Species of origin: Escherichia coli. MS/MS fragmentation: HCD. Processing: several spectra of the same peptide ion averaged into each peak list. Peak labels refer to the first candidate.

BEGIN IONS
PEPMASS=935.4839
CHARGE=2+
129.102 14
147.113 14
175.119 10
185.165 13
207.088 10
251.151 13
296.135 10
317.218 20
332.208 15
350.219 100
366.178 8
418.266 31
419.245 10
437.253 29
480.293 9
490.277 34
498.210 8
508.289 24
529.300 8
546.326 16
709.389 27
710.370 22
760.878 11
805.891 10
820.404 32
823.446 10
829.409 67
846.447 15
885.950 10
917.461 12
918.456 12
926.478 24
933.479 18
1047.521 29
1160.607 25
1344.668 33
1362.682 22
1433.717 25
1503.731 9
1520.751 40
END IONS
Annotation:
m/z 147.113: y_1
m/z 317.218: y_3
m/z 418.266: y_4
m/z 546.326: y_5
m/z 709.389: y_6
m/z 846.447: y_7
m/z 933.479: y_8
m/z 1047.521: y_9
m/z 1160.607: y_10
m/z 1362.682: y_11
m/z 1433.717: y_12
m/z 1520.751: y_13
m/z 760.878: y_13^2
m/z 829.409: y_14^2
m/z 885.950: y_15^2
m/z 350.219: b_3
m/z 437.253: b_4
m/z 508.289: b_5
m/z 823.446: b_7
m/z 805.891: b_14^2
m/z 129.102: y_1-H2O
m/z 529.300: y_5-NH3
m/z 1344.668: y_11-H2O
m/z 1503.731: y_13-NH3
m/z 820.404: y_14-H2O^2
m/z 332.208: b_3-H2O
m/z 419.245: b_4-H2O
m/z 490.277: b_5-H2O
m/z 185.165: a_2
m/z 480.293: a_5
m/z 926.478: precursor-H2O^2
m/z 251.151: int LH
m/z 296.135: int HSA
m/z 498.210: int HSAW(ox)
Suggested sequence: VLHSAW(ox)LNSHYQTGLK [99%]
Modifications: oxidation on W6 | Theoretical neutral mass: 1868.9533 Da | Explained intensity: 91% | From protein: Magnesium-transporting ATPase, P-type 1 (mgtA, P0ABB8) | Organism: Escherichia coli | Order not fixed by the main ion series: none